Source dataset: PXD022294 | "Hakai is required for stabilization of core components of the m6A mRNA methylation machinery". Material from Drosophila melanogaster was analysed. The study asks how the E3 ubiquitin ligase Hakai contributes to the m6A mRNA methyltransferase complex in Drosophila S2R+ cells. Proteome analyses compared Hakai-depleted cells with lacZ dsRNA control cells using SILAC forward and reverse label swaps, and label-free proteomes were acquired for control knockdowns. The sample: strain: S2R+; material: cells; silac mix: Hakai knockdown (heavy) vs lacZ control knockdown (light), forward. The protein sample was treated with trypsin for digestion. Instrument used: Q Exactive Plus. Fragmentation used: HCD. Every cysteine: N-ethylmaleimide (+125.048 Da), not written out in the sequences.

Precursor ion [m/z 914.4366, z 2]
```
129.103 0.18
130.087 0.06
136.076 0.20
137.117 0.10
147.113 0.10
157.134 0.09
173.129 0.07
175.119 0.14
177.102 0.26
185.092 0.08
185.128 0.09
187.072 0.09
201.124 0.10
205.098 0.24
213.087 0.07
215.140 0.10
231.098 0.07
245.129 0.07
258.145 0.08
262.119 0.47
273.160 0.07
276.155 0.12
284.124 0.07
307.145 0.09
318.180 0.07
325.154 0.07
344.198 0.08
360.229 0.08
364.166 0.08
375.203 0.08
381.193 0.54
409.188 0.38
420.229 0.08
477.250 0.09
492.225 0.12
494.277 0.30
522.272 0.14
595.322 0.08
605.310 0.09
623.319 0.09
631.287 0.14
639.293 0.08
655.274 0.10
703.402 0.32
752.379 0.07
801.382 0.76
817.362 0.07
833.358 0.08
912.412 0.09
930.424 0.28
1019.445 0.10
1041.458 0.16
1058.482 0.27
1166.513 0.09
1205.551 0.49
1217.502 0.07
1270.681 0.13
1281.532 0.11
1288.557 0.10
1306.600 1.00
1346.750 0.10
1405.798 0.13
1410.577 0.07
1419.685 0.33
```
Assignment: GFGFITFQEPCTVEK (confidence 99%)
Mods: only the fixed ones
Formula: C85H122N18O25S
Theoretical neutral mass: 1826.8549 Da
Mass error: +2.0 ppm
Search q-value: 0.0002
Neutral mass: 1826.859 Da
Peak labels: 147.113 (y1+ +K); 276.155 (y2+ +E); 801.382 (y6+); 930.424 (y7+ +E); 1058.482 (y8+ +Q); 1205.551 (y9+ +F); 1306.600 (y10+ +T); 1419.685 (y11+ +I); 205.098 (b2+ +GF); 262.119 (b3+ +G); 409.188 (b4+ +F); 522.272 (b5+ +I); 623.319 (b6+ +T); 129.103 (y1-H2O+); 130.087 (y1-NH3+); 258.145 (y2-H2O+); 912.412 (y7-H2O+); 1041.458 (y8-NH3+); 605.310 (b6-H2O+); 752.379 (b7-H2O+); 177.102 (a2+); 381.193 (a4+); 494.277 (a5+); 595.322 (a6+); 173.129 (internal TV-CO); 201.124 (internal TV); 215.140 (internal IT); 318.180 (internal GFI); 655.274 (internal PCTVE)